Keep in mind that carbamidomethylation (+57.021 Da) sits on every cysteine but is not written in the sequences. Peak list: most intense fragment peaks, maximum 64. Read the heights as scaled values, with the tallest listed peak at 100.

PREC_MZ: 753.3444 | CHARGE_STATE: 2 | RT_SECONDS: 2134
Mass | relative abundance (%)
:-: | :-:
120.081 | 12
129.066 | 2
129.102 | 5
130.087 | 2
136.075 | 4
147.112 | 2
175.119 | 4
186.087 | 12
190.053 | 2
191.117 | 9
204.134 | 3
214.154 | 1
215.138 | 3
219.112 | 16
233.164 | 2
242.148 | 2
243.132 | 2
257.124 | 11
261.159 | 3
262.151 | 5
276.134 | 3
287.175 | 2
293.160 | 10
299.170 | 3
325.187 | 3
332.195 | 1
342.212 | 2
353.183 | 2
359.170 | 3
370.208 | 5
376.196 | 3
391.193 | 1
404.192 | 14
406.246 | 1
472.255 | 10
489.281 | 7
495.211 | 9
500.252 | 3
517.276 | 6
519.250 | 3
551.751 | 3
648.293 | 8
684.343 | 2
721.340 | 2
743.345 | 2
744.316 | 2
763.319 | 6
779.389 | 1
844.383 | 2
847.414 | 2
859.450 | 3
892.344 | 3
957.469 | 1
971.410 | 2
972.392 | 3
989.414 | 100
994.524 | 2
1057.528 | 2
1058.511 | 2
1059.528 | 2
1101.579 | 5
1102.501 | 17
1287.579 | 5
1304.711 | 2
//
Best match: FAGQLPEDEQESR (secure, 99%)
Bonds covered: 10 of 12 | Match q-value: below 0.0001 | Organism: Nasonia vitripennis | Order not fixed by the main ion series: F1-A2, P6-E7
Ions assigned: 989.414 -> y8, 1102.501 -> y9, 219.112 -> b2, 404.192 -> b4, 186.087 -> GQ internal, 120.081 -> F immonium, 257.124 -> AGQ internal, 495.211 -> y8²⁺, 191.117 -> a2, 648.293 -> y5, 489.281 -> a5, 517.276 -> b5, 763.319 -> y6, 1287.579 -> y11, 370.208 -> AGQL internal, 262.151 -> y2, 175.119 -> y1, 299.170 -> GQL internal, 276.134 -> b3, 376.196 -> a4, 500.252 -> b5-NH3, 972.392 -> y8-NH3, 551.751 -> y9²⁺, 519.250 -> y4, 129.066 -> AG internal, 971.410 -> y8-H2O, 242.148 -> QL internal, 214.154 -> QL-CO internal, 391.193 -> y3

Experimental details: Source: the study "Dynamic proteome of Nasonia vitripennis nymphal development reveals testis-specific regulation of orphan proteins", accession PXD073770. The material is from Nasonia vitripennis. Digestion of the proteins employed trypsin. Tandem mass spectra were obtained on Q Exactive HF.